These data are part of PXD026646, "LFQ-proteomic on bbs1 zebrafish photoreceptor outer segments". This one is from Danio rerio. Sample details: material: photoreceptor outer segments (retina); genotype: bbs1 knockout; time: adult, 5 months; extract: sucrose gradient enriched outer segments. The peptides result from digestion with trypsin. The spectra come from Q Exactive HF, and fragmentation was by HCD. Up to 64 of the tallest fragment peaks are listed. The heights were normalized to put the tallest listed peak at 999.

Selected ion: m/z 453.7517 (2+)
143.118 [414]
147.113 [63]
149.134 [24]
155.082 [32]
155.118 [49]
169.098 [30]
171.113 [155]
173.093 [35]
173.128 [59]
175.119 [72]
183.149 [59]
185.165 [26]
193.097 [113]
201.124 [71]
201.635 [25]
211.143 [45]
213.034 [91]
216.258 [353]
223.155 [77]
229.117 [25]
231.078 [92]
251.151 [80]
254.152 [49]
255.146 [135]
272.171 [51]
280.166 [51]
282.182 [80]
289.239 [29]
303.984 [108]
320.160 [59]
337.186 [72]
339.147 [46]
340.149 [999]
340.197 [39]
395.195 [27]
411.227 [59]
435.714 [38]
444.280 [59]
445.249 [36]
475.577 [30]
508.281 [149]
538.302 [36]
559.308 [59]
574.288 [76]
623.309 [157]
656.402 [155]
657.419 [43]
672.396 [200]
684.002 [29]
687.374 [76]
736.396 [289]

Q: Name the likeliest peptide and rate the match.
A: AVLDIM(+15.99)TK (99%)

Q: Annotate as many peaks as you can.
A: a2+ (143.118), y1+ (147.113), b2+ (171.113), y3+ (395.195), y4-CH4SO+ (444.280), y4+ (508.281), y5-CH4SO+ (559.308), y5+ (623.309), y6-CH4SO+ (672.396), y6+ (736.396)

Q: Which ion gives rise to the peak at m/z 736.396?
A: Peak m/z 736.396 -> y6+: the last 6 residues (LDIMTK), charge 1+.